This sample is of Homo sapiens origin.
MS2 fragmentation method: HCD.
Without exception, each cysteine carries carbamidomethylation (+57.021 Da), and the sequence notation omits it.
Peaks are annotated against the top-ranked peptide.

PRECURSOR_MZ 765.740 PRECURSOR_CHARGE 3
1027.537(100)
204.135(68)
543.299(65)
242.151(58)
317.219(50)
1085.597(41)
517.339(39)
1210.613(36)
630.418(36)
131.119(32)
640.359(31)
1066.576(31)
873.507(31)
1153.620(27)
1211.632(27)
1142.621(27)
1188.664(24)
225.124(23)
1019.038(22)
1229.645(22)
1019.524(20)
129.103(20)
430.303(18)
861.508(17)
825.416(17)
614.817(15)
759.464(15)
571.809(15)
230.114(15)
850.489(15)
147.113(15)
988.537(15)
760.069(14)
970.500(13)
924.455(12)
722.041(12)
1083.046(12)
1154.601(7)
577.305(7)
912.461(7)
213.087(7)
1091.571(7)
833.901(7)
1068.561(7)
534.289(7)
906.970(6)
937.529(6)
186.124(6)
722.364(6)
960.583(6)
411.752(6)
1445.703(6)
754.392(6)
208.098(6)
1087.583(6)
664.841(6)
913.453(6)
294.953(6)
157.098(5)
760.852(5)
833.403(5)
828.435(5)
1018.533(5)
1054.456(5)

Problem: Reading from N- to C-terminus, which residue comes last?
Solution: Residue: lysine (K).

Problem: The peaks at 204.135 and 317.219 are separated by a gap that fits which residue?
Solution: Delta = 113.084; match: leucine or isoleucine (L/I) (residue mass 113.084).

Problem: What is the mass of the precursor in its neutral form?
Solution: 2294.198 Da. Working: subtract the proton mass 1.00728 from the m/z, then multiply by 3.

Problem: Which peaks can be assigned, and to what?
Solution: 147.113 = y1, 204.135 = y2, 317.219 = y3, 430.303 = y4, 517.339 = y5, 630.418 = y6, 759.464 = y7, 873.507 = y8, 988.537 = y9, 1085.597 = y10, 543.299 = y10(2+), 1142.621 = y11, 571.809 = y11(2+), 1229.645 = y12, 1445.703 = y14, 828.435 = y16(2+), 970.500 = y18(2+), 1027.537 = y19(2+), 1091.571 = y20(2+), 242.151 = b2, 640.359 = b5, 850.489 = b7, 937.529 = b8, 1066.576 = b9, 1153.620 = b10, 577.305 = b10(2+), 1210.613 = b11, 833.403 = b15(2+), 129.103 = y1-18, 186.124 = y2-18, 1068.561 = y10-17, 534.289 = y10-18(2+), 1211.632 = y12-18, 1018.533 = y19-18(2+), 1019.038 = y19-17(2+), 1083.046 = y20-17(2+), 225.124 = b2-17, 924.455 = b17-18(2+), 760.069 = p-17(3+), 213.087 = int PD, 833.901 = b15(2+) iso1

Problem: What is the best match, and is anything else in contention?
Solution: LQNQRPLSESGPDNELSILGK
Chance of being right: 0.99
Competing matches: none